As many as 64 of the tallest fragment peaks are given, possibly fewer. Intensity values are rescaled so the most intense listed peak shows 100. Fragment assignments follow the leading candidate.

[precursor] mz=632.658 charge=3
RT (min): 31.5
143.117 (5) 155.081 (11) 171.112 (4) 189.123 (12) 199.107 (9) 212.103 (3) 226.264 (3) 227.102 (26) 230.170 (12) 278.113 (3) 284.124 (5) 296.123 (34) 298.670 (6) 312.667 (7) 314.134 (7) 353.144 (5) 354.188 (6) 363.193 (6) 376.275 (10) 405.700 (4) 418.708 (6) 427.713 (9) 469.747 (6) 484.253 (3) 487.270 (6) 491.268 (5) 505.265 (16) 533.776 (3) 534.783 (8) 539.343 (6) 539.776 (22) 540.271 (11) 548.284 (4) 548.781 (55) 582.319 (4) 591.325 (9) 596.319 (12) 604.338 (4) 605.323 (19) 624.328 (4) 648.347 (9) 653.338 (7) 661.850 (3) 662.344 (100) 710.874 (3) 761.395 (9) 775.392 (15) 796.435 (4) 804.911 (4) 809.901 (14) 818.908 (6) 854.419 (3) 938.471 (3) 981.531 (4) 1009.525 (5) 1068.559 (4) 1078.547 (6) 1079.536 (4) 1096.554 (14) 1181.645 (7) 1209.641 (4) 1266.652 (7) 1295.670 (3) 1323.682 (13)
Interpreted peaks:
y2 189.123
b7 2+ 469.747
b8 1009.525
b8 2+ 505.265
b9 1096.554
b9 2+ 548.781
b10 1209.641
b10 2+ 605.323
b11 1266.652
b12 1323.682
b12 2+ 662.344
b13 2+ 710.874
b14 2+ 775.392
b15 2+ 818.908
b16 2+ 854.419
y2-H2O 171.112
b9-H2O 1078.547
b9-NH3 1079.536
b9-H2O 2+ 539.776
b9-NH3 2+ 540.271
b10-H2O 2+ 596.319
b12-H2O 2+ 653.338
b15-H2O 2+ 809.901
a8 981.531
a9 1068.559
a10 1181.645
GP internal 155.081
PE-CO internal 199.107
GGP internal 212.103
PE internal 227.102
GPE internal 284.124
PES-H2O internal 296.123
PES internal 314.134
intact tag 230.170
Possible peptides:
#1 [+229.1629]-RYASGSSASLGGPESAVA - very high, 99%
Mods: a TMT 6/10/11-plex tag on the N-terminus; Elemental formula: C77[13C]4H131N22[15N]O29; Monoisotopic mass: 1894.9588 Da; Explained intensity: 75%; Backbone bonds with an ion: 10 of 17; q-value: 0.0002; Protein match: Plectin (PLEC, Q15149); Protein's organism: Homo sapiens; Neutral mass: 1894.952 Da

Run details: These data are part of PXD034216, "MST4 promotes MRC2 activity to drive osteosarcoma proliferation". This one is from Homo sapiens. The sample: strain: SaOS-2; material: osteosarcoma cells; tmt mix: MST4 overexpression and empty vector control, three replicates each. Cleaved with trypsin. Acquisition details: instrument Orbitrap Fusion, fragmentation HCD.